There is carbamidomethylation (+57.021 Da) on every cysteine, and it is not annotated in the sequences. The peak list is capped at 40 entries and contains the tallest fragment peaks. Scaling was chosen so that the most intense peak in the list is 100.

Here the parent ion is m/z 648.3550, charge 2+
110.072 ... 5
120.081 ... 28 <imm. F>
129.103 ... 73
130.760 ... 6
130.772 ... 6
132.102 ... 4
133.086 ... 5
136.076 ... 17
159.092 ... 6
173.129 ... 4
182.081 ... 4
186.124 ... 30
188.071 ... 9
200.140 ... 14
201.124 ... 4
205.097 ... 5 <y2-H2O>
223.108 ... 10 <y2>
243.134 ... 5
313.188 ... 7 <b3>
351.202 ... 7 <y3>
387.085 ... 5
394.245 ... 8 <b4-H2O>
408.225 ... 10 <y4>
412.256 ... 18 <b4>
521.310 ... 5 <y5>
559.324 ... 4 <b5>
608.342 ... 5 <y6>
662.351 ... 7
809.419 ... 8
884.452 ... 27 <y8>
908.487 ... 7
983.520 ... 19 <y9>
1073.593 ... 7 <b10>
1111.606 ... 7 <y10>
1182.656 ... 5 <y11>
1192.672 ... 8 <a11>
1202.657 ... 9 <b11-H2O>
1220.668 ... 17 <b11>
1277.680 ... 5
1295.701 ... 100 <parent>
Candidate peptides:
- [Acetyl]-AAKVFESIGKFG, probability 0.99
Calculated mass: 1294.6921 Da
Error: +2.6 ppm
Explained intensity: 58%
Backbone bonds with an ion: 11 of 11
Protein match: Prohibitin 1 (PHB1, P35232)
Location: 2-13
Order not shown by the fragments: none

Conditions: Sample origin: Homo sapiens. The study profiles MHC class I-presented peptides of human induced pluripotent stem cells to find pluripotency-associated peptides that could serve as shared tumor-specific antigens. Three iPSC lines were analysed either untreated or after interferon gamma treatment to raise MHC-I levels, each in two technical injections. Protease: none. The spectra were recorded on Q Exactive HF.